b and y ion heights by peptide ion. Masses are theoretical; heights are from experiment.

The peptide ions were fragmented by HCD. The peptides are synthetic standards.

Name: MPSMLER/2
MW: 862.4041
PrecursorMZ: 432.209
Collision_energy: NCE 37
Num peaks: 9
175.119 53 y1
229.101 2 b2
304.162 6 y2
316.133 12 b3
366.689 9 y6^2
417.246 16 y3
548.286 29 y4
635.318 100 y5
732.371 54 y6

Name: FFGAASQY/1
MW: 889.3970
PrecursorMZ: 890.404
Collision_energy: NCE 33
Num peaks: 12
182.081 3 y1
295.144 35 b2
310.140 20 y2
352.166 100 b3
397.172 17 y3
423.203 36 b4
468.209 4 y4
494.240 15 b5
581.272 5 b6
596.267 3 y6
709.330 3 b7
743.336 1 y7

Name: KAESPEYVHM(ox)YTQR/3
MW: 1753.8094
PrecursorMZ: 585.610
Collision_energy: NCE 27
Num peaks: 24
175.119 7 y1
200.139 10 b2
329.182 7 b3
403.190 2 b7^2
404.225 5 y3
416.214 5 b4
426.195 36 y6^2
475.729 7 y7^2
521.254 26 b9^2
557.261 14 y8^2
567.289 21 y4
594.771 17 b10^2
642.309 12 b6
670.309 45 y10^2
676.303 5 b11^2
713.825 40 y11^2
714.324 57 y5
778.346 50 y12^2
790.856 2 b13^2
805.373 17 b7
813.865 100 y13^2
851.383 24 y6
904.441 21 b8
950.451 5 y7

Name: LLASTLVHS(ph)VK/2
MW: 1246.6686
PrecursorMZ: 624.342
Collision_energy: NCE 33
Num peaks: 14
147.113 17 y1
227.175 100 b2
246.181 9 y2
298.213 16 b3
413.180 8 y3
475.739 9 y8^2
511.258 19 y9^2
550.238 16 y4
567.800 8 y10^2
649.307 9 y5
762.391 15 y6
863.439 9 y7
950.471 18 y8
1021.508 66 y9